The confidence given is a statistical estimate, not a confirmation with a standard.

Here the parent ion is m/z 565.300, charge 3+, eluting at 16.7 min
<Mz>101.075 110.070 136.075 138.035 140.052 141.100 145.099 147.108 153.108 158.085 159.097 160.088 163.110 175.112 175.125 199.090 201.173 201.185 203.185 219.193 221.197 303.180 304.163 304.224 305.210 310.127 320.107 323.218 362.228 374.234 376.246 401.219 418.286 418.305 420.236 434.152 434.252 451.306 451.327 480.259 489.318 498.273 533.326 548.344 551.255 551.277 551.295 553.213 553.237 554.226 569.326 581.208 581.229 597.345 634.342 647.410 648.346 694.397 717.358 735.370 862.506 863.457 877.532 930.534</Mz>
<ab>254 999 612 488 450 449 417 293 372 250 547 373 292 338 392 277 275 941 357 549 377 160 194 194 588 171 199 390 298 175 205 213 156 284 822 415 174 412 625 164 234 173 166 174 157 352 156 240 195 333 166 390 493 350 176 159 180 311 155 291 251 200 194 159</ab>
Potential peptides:
  [+304.2054]-DMPSPPAPPVPER | very likely, 90%
Mods: an iTRAQ 8-plex tag on the N-terminus; Elemental formula: C68[13C]7H120N19[15N]O22S; Theoretical neutral mass: 1692.8812 Da; Cleavages seen: 8 of 12; Observed mass: 1692.878 Da; Order not fixed by the main ion series: P5-A7, P9-V10, E12-R13
Matched peaks: 304.163 [y2]; 401.219 [y3]; 420.236 [b1]; 551.277 [b2]; 597.345 [y5]; 648.346 [b3]; 694.397 [y6]; 717.358 [b4-H2O]; 735.370 [b4]

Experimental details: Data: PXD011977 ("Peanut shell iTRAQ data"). Sample source (organism): Arachis hypogaea. The sample: run type: fraction series; material: shell; extract: high-pH reversed-phase peptide fraction; itraq channels: mixed treatment conditions. Proteins were digested with trypsin. MS/MS acquired on TripleTOF 5600.